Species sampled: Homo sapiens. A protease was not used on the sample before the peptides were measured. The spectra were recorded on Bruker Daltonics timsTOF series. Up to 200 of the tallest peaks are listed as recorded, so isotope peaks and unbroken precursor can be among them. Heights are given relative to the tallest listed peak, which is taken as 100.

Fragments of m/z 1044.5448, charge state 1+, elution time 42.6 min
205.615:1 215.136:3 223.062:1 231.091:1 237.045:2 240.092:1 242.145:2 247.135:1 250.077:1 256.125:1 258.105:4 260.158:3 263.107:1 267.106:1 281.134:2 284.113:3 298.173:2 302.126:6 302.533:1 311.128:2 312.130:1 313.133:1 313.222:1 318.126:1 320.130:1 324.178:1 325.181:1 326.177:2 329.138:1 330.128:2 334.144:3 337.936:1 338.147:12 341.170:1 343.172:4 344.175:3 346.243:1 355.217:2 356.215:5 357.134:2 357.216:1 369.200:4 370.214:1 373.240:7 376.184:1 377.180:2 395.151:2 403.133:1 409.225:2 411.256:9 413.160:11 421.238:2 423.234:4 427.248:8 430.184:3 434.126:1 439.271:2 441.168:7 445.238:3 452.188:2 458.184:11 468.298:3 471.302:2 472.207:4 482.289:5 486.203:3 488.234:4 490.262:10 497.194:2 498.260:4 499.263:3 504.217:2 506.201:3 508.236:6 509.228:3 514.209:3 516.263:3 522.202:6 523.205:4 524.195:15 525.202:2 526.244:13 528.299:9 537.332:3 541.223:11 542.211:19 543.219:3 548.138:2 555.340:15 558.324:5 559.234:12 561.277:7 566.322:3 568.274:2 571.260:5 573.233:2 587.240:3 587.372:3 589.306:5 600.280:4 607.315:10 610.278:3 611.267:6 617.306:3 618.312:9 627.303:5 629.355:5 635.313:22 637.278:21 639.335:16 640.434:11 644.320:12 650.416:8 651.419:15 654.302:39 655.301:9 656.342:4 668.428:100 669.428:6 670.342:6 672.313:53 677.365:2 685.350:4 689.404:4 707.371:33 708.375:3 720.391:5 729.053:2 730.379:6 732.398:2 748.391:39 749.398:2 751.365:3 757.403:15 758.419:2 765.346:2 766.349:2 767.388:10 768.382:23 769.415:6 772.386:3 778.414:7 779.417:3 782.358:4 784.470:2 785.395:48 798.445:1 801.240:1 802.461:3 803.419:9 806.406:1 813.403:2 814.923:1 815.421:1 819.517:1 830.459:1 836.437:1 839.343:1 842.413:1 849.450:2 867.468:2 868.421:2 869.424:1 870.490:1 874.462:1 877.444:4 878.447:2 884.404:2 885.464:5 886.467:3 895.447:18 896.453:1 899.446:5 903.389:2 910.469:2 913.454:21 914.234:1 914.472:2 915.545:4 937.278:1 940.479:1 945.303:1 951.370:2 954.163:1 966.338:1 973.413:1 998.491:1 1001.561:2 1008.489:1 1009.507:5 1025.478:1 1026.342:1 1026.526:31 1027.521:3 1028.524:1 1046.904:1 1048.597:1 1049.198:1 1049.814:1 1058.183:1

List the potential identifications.
QEAETLIQI - very high, 99%

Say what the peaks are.
260.158 y2, 373.240 y3, 587.372 y5, 258.105 b2, 329.138 b3, 458.184 b4, 559.234 b5, 672.313 b6, 785.395 b7, 913.454 b8, 242.145 y2-H2O, 541.223 b5-H2O, 542.211 b5-NH3, 654.302 b6-H2O, 767.388 b7-H2O, 895.447 b8-H2O, 430.184 a4, 644.320 a6, 757.403 a7, 885.464 a8, 1026.526 precursor-H2O, 330.128 int. EAE, 344.175 int. ETL, 543.219 b5-NH3 M+1, 655.301 b6-H2O M+1, 758.419 a7 M+1, 886.467 a8 M+1, 896.453 b8-H2O M+1, 914.472 b8 M+1, 1027.521 precursor-H2O M+1, 1028.524 precursor-H2O M+2
Probably co-isolated: ELIAKIPNF, 1+, precursor 1044.61. Ions: 356.215 b3, 377.180 y3, 427.248 b4, 490.262 y4, 555.340 b5, 668.428 b6, 915.545 y8